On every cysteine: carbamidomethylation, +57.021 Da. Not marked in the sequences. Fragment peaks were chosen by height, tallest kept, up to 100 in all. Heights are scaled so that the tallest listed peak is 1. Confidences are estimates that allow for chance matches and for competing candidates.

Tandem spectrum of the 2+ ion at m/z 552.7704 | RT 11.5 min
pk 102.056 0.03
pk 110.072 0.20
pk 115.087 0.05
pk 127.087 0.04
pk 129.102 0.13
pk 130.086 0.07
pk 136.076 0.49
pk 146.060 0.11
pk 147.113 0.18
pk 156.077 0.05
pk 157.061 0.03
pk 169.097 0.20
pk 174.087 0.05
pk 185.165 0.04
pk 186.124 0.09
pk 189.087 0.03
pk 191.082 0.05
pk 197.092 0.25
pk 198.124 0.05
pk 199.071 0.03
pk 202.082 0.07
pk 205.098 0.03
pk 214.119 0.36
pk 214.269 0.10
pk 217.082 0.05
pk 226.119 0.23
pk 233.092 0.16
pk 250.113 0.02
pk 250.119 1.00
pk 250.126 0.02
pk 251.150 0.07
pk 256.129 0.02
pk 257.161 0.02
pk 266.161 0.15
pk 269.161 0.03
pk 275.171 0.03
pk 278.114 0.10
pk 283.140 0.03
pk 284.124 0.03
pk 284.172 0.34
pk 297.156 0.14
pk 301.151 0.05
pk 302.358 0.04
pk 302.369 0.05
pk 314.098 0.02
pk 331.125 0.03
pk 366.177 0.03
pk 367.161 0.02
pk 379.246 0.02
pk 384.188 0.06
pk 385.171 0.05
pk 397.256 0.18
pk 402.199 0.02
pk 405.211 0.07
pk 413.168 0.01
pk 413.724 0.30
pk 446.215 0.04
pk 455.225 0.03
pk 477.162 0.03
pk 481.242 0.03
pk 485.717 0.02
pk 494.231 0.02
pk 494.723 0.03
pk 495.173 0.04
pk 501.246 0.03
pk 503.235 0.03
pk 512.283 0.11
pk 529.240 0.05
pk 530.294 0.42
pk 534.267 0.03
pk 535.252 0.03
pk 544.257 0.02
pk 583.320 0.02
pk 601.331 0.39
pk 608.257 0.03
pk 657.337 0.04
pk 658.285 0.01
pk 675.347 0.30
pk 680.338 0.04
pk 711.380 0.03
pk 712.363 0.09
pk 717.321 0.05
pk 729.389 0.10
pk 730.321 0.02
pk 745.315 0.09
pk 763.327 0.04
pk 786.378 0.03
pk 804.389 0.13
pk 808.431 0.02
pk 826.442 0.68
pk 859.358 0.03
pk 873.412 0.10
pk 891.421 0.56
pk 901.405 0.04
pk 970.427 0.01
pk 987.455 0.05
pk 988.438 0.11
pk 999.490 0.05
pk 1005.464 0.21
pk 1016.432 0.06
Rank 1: VNSEYDLHK
Est. probability: 99%
Bonds covered: 8 of 8; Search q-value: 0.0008; Source protein: DUF945 domain-containing protein (JBJ86_08235, A0AAN5T1A0); Location: 223-231; Species: Legionella pneumophila; Precursor neutral mass: 1103.526 Da
Peak assignments: {"102.056": "immonium E", "110.072": "immonium H", "129.102": "y1-18", "130.086": "y1-17", "136.076": "immonium Y", "147.113": "y1", "186.124": "a2", "197.092": "b2-17", "214.119": "b2", "266.161": "y2-18", "283.140": "b3-18", "284.124": "b3-17", "284.172": "y2", "301.151": "b3", "331.125": "NSE internal", "366.177": "DLH internal", "379.246": "y3-18", "397.256": "y3", "413.168": "b4-17", "446.215": "y7^2+", "494.231": "y8-18^2+", "494.723": "y8-17^2+", "495.173": "SEYD internal", "503.235": "y8^2+", "512.283": "y4", "529.240": "YDLH internal", "544.257": "p-17^2+", "657.337": "y5-18", "675.347": "y5", "786.378": "y6-18", "804.389": "y6", "873.412": "y7-18", "891.421": "y7", "987.455": "y8-18", "988.438": "y8-17", "1005.464": "y8"}

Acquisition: The sample under study is from Legionella pneumophila. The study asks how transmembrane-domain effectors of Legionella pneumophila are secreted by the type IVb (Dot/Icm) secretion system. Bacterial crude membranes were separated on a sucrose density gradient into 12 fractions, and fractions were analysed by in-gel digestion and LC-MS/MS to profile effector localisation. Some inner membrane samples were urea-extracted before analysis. The digestion used trypsin. Which instrument and fragmentation? Q Exactive and HCD.